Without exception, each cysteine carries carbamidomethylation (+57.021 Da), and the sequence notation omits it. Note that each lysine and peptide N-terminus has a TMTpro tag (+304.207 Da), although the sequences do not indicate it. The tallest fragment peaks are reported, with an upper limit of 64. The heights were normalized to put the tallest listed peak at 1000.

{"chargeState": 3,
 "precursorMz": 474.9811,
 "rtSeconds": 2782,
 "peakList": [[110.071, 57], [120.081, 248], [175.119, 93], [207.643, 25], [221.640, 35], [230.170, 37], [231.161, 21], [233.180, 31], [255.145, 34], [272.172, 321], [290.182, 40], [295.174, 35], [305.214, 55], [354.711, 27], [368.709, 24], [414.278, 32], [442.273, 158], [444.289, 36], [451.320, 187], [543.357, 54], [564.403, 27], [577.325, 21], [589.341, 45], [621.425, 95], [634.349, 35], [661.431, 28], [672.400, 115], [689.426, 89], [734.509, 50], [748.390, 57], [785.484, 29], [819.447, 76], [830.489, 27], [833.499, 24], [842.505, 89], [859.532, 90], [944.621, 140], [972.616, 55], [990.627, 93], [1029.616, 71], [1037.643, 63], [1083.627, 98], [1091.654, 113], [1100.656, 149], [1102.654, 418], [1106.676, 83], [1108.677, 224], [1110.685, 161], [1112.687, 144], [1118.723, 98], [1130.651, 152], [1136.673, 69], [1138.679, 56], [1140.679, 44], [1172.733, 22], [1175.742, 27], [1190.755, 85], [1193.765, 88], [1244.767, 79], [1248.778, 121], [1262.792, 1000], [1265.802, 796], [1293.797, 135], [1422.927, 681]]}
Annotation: 451.320 y1+ +K; 564.403 y2+ +I; 621.425 y3+ +G; 734.509 y4+ +L; 231.161 b1++ +R; 689.426 b3+ +VE; 859.532 b5+ +LG; 972.616 b6+ +I; 543.357 b2-NH3+; 672.400 b3-NH3+; 785.484 b4-NH3+; 842.505 b5-NH3+; 661.431 a3+; 944.621 a6+; 1422.927 prec+; 305.214 tag ion
Hits:
1) RVELGIK (prob. 0.90)
Mods: only the fixed ones
Elemental formula: C52[13C]14H117N13[15N]4O16
Theoretical neutral mass: 1421.9215 Da
Precursor mass error: -0.0 ppm
Intensity explained: 23%
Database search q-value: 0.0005
Protein's organism: Rattus norvegicus

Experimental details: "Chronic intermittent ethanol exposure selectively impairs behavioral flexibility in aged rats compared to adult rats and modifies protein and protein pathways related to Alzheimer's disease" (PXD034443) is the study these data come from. Sampled organism(s): Rattus norvegicus. Conditions of this sample: material: hippocampus; time: aged (70 weeks old at start); tmt mix: ethanol gavage and water gavage rats; fraction: 12. The proteins had been digested by trypsin. Mass spectrometer used: Q Exactive HF.